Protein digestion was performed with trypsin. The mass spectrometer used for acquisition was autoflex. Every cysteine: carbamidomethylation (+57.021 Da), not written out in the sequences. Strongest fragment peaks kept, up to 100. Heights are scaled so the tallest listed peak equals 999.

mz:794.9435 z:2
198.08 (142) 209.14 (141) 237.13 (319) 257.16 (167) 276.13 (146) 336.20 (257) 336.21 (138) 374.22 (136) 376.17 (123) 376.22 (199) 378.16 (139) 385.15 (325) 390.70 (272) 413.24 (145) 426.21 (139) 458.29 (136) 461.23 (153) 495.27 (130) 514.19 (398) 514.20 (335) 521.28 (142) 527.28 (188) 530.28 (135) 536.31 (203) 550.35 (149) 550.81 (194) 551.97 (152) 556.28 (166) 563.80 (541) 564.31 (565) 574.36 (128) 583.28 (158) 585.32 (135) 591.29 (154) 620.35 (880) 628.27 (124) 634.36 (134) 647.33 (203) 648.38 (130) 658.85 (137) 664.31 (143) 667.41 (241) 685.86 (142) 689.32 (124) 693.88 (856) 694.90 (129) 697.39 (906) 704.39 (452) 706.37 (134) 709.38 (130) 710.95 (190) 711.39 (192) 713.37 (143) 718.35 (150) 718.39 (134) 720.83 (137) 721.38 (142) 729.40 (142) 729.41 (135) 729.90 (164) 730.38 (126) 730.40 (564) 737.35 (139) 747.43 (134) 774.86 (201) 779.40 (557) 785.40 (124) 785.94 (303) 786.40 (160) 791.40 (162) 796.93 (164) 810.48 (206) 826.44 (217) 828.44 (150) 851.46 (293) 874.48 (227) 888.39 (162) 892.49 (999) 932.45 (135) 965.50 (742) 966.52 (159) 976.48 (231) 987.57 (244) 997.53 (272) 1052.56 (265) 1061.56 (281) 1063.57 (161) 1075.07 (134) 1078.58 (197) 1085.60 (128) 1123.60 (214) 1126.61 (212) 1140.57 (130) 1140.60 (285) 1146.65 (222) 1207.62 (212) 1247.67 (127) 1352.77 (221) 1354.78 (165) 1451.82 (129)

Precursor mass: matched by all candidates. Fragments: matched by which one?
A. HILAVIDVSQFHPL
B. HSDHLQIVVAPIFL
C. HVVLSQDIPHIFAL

C

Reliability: 99%
Peak labels: 697.39 [y6]; 810.48 [y7]; 527.28 [y9 2+]; 1140.60 [y10]; 1352.77 [y12]; 1451.82 [y13]; 237.13 [b2]; 336.20 [b3]; 536.31 [b5]; 779.40 [b7]; 892.49 [b8]; 495.27 [b9 2+]; 1126.61 [b10]; 563.80 [b10 2+]; 620.35 [b11 2+]; 693.88 [b12 2+]; 729.40 [b13 2+]; 874.48 [b8-H2O]; 785.94 [prec-H2O 2+]; 729.90 [b13 2+ 13C]